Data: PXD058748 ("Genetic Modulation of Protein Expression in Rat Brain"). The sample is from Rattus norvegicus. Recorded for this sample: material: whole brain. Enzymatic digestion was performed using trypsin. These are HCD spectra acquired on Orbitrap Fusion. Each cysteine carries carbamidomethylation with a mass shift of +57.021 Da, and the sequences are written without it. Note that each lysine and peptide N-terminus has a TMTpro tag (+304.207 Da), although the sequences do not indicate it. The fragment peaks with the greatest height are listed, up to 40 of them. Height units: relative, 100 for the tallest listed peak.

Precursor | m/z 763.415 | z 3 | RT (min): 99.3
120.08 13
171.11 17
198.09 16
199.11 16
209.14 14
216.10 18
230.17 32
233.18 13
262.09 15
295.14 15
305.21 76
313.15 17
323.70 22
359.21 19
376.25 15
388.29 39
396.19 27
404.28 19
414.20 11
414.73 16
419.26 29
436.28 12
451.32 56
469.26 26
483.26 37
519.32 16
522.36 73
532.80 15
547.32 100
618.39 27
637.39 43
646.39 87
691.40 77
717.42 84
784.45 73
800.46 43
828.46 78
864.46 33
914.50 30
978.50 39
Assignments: y1 +K (451.32), y2 +A (522.36), y3 +D (637.39), y4 +F (784.45), b1 +N (419.26), b2 +Q (547.32), b3 +V (646.39), b4 +A (717.42), b5 +M[Oxidation] (864.46), b6 +N (978.50), b5-CH4SO (800.46), b6-CH4SO (914.50), a2 (519.32), a3 (618.39), internal-VA (171.11), internal-TN-H2O (198.09), internal-PT (199.11), internal-TN (216.10), internal-M[Oxidation]N (262.09), internal-NPT-H2O (295.14), internal-NPT (313.15), internal-PTNT (414.20), immonium F (120.08), intact tag (305.21)
Candidate: NQVAM[Oxidation]NPTNTIFDAK
Posterior probability: 0.99
Modifications: oxidation on M5; Backbone bonds with an ion: 10 of 14; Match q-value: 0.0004; Protein: Heat shock-related 70 kDa protein 2 (Hspa2, P14659); Protein positions: 58-72; Organism: Rattus norvegicus